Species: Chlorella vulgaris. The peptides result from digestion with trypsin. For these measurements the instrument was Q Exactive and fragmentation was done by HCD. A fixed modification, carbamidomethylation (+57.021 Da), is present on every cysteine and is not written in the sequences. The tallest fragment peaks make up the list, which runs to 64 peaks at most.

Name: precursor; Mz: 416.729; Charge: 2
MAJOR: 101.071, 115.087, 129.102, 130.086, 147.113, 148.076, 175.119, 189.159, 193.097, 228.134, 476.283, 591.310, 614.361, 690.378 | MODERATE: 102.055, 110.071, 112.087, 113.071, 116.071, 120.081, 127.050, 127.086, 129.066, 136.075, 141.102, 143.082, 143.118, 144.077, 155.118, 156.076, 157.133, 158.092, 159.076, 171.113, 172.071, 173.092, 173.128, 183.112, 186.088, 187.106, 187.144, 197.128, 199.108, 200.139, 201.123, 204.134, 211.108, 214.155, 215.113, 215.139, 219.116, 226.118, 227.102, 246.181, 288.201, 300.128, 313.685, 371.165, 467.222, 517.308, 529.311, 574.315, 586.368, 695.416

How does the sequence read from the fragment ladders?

Precursor m/z 416.729 at 2+ works out to 831.443 Da neutral mass.

Beginning at water plus a proton (19.018), read the y ions from the C-terminus:
y1 175.119: +156.101 = R
y 476.283: +301.164 = an unresolved gap
y 591.310: +115.027 = D
y 690.378: +99.068 = V
Last y -> MH+ (whole peptide): 142.07 = a mass that would fit A + A

So far the sequence reads [142.07 Da]VD[301.164 Da]R, with masses in place of the unread parts.

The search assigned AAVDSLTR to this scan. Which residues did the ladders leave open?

AA accounts for the 142.07 gap (calc. 142.074).
SLT accounts for the 301.164 gap (calc. 301.164).
Its calculated mass is 831.445 Da, and the precursor gives 831.443.

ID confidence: 0.95
Annotation: 112.087 R-NH3 immonium | 115.087 a2 | 143.082 b2 | 158.092 y1-NH3 | 175.119 y1 | 214.155 a3 | 476.283 y4 | 591.310 y5 | 690.378 y6